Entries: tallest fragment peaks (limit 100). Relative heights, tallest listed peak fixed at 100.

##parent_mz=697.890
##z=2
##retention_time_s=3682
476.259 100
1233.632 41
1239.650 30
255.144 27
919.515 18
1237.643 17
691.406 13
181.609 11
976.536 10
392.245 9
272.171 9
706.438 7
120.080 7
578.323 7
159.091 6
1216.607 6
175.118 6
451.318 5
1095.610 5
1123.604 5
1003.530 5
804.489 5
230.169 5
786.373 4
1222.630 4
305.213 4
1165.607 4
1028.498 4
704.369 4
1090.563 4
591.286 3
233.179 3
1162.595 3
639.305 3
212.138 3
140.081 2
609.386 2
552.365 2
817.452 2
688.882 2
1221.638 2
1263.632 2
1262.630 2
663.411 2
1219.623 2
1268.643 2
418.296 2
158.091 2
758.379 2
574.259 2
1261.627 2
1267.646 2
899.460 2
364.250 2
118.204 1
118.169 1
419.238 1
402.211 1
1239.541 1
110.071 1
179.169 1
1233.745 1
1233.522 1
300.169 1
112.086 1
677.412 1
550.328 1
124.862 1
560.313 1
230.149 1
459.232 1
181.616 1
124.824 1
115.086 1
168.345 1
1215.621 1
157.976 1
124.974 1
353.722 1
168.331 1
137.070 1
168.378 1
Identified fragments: y(1)+ = 175.118; y(2)+ = 272.171; y(3)+ = 419.238; y(4)+ = 476.259; y(5)+ = 591.286; y(6)+ = 704.369; y(7)+ = 817.452; y(8)+ = 1003.530; b(1)+ = 392.245; b(2)+ = 578.323; b(3)+ = 691.406; b(4)+ = 804.489; b(5)+ = 919.515; b(6)+ = 976.536; b(7)+ = 1123.604; y(1)-NH3+ = 158.091; y(2)-NH3+ = 255.144; y(3)-NH3+ = 402.211; y(4)-NH3+ = 459.232; y(5)-NH3+ = 574.259; b(2)-H2O+ = 560.313; a(1)+ = 364.250; a(2)+ = 550.328; a(3)+ = 663.411; a(7)+ = 1095.610; p-H2O++ = 688.882; internal-WL = 300.169; imm(R-NH3) = 112.086; imm(F) = 120.080; imm(W) = 159.091; intact tag = 305.213
Proposed sequence: [+304.2071]-SWLLDGFPR
Posterior probability: 0.99
Mods: a TMTpro tag on the N-terminus; Chemical formula: C60[13C]7H100N14[15N]2O16; Monoisotopic mass: 1393.7679 Da; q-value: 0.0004; Source protein: GTP:AMP phosphotransferase AK3, mitochondrial (AK3, Q9UIJ7); Residues the ladder does not order: none

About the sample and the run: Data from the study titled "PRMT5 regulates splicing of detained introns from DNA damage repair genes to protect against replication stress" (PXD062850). The analysed material came from Homo sapiens. Conditions of this sample: material: Merkel cell carcinoma cells. Protease: trypsin. Measured on Orbitrap Eclipse (HCD).